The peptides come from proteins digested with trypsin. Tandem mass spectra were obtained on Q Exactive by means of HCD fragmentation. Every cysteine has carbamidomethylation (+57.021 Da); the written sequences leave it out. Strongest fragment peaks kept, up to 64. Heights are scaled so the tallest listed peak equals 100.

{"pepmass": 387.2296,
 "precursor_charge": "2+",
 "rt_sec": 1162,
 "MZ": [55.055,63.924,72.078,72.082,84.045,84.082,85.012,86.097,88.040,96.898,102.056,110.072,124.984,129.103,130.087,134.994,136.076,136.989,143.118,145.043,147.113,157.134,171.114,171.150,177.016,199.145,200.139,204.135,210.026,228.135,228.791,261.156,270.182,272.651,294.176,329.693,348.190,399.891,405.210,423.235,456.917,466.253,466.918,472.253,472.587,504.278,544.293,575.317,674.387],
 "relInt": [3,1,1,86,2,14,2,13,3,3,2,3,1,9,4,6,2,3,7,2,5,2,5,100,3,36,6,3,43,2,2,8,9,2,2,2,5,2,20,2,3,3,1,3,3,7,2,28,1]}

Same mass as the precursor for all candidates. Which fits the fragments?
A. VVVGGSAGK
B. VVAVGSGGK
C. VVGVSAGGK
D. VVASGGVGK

Answer: B, VVAVGSGGK.

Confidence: 99%
Interpreted peaks: [(171.150, "a2"), (72.082, "imm V"), (199.145, "b2"), (575.317, "y7"), (405.210, "y5"), (84.082, "imm K-NH3"), (129.103, "y1-H2O"), (270.182, "b3"), (261.156, "y3"), (504.278, "y6"), (143.118, "int. VA-CO"), (147.113, "y1"), (348.190, "y4"), (171.114, "int. VA"), (130.087, "y1-NH3"), (204.135, "y2"), (228.135, "int. AVG"), (674.387, "y8")]